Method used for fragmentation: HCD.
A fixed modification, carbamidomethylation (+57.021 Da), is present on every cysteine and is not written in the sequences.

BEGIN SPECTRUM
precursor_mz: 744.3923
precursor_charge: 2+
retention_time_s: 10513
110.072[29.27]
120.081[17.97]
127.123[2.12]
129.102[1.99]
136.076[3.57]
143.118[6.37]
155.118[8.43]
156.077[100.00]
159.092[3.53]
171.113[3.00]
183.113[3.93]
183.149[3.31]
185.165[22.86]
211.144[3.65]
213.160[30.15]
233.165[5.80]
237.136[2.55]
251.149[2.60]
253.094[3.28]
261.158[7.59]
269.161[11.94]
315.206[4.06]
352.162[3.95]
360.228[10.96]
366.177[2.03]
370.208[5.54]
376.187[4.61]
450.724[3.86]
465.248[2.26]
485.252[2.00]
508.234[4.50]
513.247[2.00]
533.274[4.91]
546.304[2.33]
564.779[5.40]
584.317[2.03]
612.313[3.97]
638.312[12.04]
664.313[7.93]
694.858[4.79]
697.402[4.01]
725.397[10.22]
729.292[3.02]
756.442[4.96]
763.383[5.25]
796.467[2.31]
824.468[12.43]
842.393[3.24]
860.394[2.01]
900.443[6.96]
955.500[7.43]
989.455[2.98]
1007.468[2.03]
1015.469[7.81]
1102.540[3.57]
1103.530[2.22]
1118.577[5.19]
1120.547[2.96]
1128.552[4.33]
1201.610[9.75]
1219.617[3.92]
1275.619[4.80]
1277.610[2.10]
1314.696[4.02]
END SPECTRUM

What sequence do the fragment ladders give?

A neutral mass of 1486.770 Da follows from the precursor at m/z 744.3923 with charge 2+.

y series, read from the C-terminus, beginning at water plus a proton (19.018):
y1 156.077: +137.059 = H
y2 269.161: +113.084 = L/I
y3 370.208: +101.047 = T
y4 533.274: +163.066 = Y
y5 664.313: +131.039 = M
y6 763.383: +99.070 = V
y7 900.443: +137.060 = H
y8 1015.469: +115.026 = D
y9 1128.552: +113.083 = L/I
y10 1275.619: +147.067 = F
What remains between the final y ion and the whole peptide (MH+)? 212.16 = a gap, perhaps L/I + V

Stepping through the b ions from the N-terminus, beginning from a proton (1.007):
b2 213.160: +212.153 = a gap, perhaps L/I + V
b3 360.228: +147.068 = F
b ion 725.397: +365.169 = unidentified residues
b ion 824.468: +99.071 = V
b ion 955.500: +131.032 = M
b ion 1118.577: +163.077 = Y
b ion 1219.617: +101.040 = T
Between the last b ion and the whole peptide (MH+ - H2O): 250.15 = a gap, perhaps H + L/I

Together the steps give [gap 212.153]FLDHVMYTLH, with each open stretch written as its mass. Any L could be I.

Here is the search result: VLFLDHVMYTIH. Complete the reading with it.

VL accounts for the 212.153 gap (calc. 212.152).
Total: 1486.764 Da calculated, 1486.770 Da from the precursor.

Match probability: 99%
Assignments: {"y1": 156.077, "y2": 269.161, "y3": 370.208, "y4": 533.274, "y5": 664.313, "y6": 763.383, "y7": 900.443, "y7++": 450.724, "y8": 1015.469, "y8++": 508.234, "y9": 1128.552, "y9++": 564.779, "y10": 1275.619, "y10++": 638.312, "y11++": 694.858, "b2": 213.160, "b3": 360.228, "b6": 725.397, "b7": 824.468, "b8": 955.500, "b9": 1118.577, "b10": 1219.617, "y2-H2O": 251.149, "b10-H2O": 1201.610, "b11-H2O": 1314.696, "a2": 185.165, "a6": 697.402, "a7": 796.467, "int(LF-CO)": 233.165, "int(HV)": 237.136, "int(DH)": 253.094, "int(LF)": 261.158, "int(DHV)": 352.162, "int(LDH)": 366.177, "int(FLD)": 376.187, "int(LDHV)": 465.248, "int(FLDH)": 513.247, "imm(H)": 110.072, "imm(F)": 120.081, "imm(Y)": 136.076}